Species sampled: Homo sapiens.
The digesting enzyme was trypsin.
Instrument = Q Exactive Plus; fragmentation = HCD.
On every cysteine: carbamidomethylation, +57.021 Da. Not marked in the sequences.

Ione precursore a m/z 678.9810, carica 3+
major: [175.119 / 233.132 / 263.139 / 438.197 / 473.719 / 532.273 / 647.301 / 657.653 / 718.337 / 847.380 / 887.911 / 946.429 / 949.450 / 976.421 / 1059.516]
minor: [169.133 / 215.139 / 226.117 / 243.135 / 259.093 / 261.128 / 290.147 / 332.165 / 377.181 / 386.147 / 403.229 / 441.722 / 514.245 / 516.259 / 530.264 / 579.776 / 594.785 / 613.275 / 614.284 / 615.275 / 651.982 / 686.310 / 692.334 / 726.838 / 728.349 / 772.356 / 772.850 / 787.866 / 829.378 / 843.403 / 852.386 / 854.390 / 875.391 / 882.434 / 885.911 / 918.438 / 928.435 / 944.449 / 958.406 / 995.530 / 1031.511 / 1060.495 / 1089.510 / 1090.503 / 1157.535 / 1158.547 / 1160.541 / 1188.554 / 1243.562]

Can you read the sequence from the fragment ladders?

Since the precursor at m/z 678.9810 has charge 3+, its neutral mass is 2033.921 Da.

y ladder, starting at 19.018 for water plus a proton, read from the C-terminus:
y1 175.119: +156.101 = R
y2 290.147: +115.028 = D
y3 403.229: +113.082 = L/I
y4 532.273: +129.044 = E
y5 647.301: +115.028 = D
y6 718.337: +71.036 = A
y7 847.380: +129.043 = E
y8 976.421: +129.041 = E
y9 1089.510: +113.089 = L/I
y10 1160.541: +71.031 = A
From the last y ion up to MH+: 874.39 = unidentified residues

Reading from the N-terminal end, the b series starts at a proton (1.007):
b2 261.128: +260.121 = a gap that fits L/I + M(+15.99), or P + Y (order open)
b3 332.165: +71.037 = A
b? 875.391: +543.226 = unidentified residues
b? 946.429: +71.038 = A
b? 1059.516: +113.087 = L/I
b? 1188.554: +129.038 = E

Putting the steps together: <260.121>A<543.226>ALEEADELDR. This is not a full sequence. Read L as L or I.

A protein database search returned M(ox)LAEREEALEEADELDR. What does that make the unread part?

260.121: M(ox)L, 260.119 by calculation
543.226: EREE, 543.229 by calculation
The peptide's calculated mass is 2033.921 Da.

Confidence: near certain, 99%
Peak identities: 175.119 -> y1+, 290.147 -> y2+, 403.229 -> y3+, 532.273 -> y4+, 647.301 -> y5+, 718.337 -> y6+, 847.380 -> y7+, 976.421 -> y8+, 1089.510 -> y9+, 1160.541 -> y10+, 787.866 -> y13++, 852.386 -> y14++, 887.911 -> y15++, 944.449 -> y16++, 261.128 -> b2+, 332.165 -> b3+, 875.391 -> b7+, 438.197 -> b7++, 946.429 -> b8+, 473.719 -> b8++, 1059.516 -> b9+, 530.264 -> b9++, 1188.554 -> b10+, 594.785 -> b10++, 829.378 -> y7-H2O+, 958.406 -> y8-H2O+, 728.349 -> b6-H2O+, 882.434 -> b8-CH4SO+, 686.310 -> b12-NH3++, 233.132 -> a2+, 918.438 -> a8+, 657.653 -> precursor-CH4SO+++, 215.139 -> int. LE-CO, 243.135 -> int. LE, 259.093 -> int. EE